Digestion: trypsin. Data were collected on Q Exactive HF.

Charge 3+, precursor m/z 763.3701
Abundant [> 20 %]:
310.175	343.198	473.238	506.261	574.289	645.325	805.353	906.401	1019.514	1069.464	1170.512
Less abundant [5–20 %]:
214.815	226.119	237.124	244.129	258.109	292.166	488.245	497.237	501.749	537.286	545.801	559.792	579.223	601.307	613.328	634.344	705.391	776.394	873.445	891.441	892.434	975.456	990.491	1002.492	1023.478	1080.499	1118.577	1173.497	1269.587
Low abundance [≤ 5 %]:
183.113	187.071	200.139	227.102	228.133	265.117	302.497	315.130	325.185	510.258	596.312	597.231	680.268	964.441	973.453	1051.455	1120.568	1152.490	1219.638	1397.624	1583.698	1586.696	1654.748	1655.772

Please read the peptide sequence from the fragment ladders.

The precursor is at m/z 763.3701, its charge is 3+, and its neutral mass is 2287.088 Da.

y series from the C-terminal end, starting value H2O + H+ (19.018):
y2 310.175: +291.157 = a gap that may be K + Y (this step gives no order)
y3 473.238: +163.063 = Y
y4 574.289: +101.051 = T
y5 645.325: +71.036 = A
y6 805.353: +160.028 = C(+57.02)
y7 906.401: +101.048 = T
y8 1069.464: +163.063 = Y
y9 1170.512: +101.048 = T
y10 1269.587: +99.075 = V
y ion 1583.698: +314.111 = an unread stretch
y ion 1654.748: +71.050 = A
How far from the last y ion to MH+? 633.35 = an unread stretch

The b series is read from the N-terminus and starts from a proton (1.007):
b2 244.129: +243.122 = a gap that may be D + K, or R + S (this step gives no order)
b3 343.198: +99.069 = V
b4 506.261: +163.063 = Y
b5 634.344: +128.083 = K
b6 705.391: +71.047 = A
b8 891.441: +186.050 = a gap that may be A + D, or E + G (this step gives no order)
b9 1019.514: +128.073 = Q
b10 1118.577: +99.063 = V
b11 1219.638: +101.061 = T

Together the steps give <243.122>VYKA<186.050>QVTYTC[Carbamidomethyl]ATY<291.157>, with each open stretch written as its mass.

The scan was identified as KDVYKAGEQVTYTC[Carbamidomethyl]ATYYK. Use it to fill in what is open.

243.122: KD, 243.122 by calculation
186.050: GE, 186.064 by calculation
291.157: YK, 291.158 by calculation
The whole peptide comes to 2287.083 Da, against 2287.088 measured.

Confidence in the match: confident
Annotation: 1170.512 y9, 1069.464 y8, 906.401 y7, 805.353 y6, 506.261 b4, 310.175 y2, 473.238 y3, 574.289 y4, 645.325 y5, 1019.514 b9, 343.198 b3, 237.124 y3++, 1269.587 y10, 226.119 b2-H2O, 244.129 b2, 891.441 b8, 292.166 y2-H2O, 1118.577 b10, 501.749 b9-NH3++, 559.792 b10++, 1080.499 y18++, 634.344 b5, 1002.492 b9-NH3, 705.391 b6, 488.245 b4-H2O, 601.307 b11-H2O++, 258.109 internal EQ, 873.445 b8-H2O, 1152.490 y9-H2O, 187.071 internal GE, 200.139 internal KA, 265.117 internal TY, 227.102 b2-NH3, 228.133 internal QV, 1583.698 y13, 973.453 y16++, 325.185 b3-H2O, 1051.455 y8-H2O, 510.258 b9++, 315.130 internal GEQ, 1654.748 y14, 1219.638 b11, 964.441 y16-H2O++, 1397.624 y11